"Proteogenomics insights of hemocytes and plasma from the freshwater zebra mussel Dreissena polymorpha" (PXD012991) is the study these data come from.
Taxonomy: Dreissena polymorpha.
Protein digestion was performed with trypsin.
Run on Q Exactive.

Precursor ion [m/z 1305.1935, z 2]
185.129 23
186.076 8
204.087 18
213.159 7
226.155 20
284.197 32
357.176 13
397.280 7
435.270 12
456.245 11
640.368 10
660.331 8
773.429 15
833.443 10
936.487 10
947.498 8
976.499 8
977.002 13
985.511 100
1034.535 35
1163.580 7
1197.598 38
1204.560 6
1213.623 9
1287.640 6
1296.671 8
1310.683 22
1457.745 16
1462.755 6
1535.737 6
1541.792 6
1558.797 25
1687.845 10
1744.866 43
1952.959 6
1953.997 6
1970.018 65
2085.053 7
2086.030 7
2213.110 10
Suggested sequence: AIVLGADPKGETFLYSNGNNIFIR
Chance of being right: 99%
Modifications: none; Monoisotopic mass: 2608.3649 Da; Matched intensity: 82%; Cleavages seen: 14 of 23; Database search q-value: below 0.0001; Protein match: Actin-interacting protein 1 (DPMN_067176, A0A9D4BL51); Location: 21-44; Organism: Dreissena polymorpha; Neutral mass: 2608.372 Da; Stretches of unproven order: A1-I2, G5-A6, P8-K9, N17-I21, F22-R24
Annotation: 435.270 (y3); 947.498 (y8); 1034.535 (y9); 1197.598 (y10); 1310.683 (y11); 1457.745 (y12); 1558.797 (y13); 1687.845 (y14); 1744.866 (y15); 1970.018 (y17); 985.511 (y17 2+); 2085.053 (y18); 2213.110 (y20); 1163.580 (y21 2+); 185.129 (b2); 284.197 (b3); 397.280 (b4); 640.368 (b7); 1541.792 (y13-NH3); 976.499 (y17-H2O 2+); 977.002 (y17-NH3 2+); 1296.671 (p-NH3 2+); 213.159 (int. IV); 226.155 (int. PK); 357.176 (int. LGAD); 660.331 (int. PKGETF)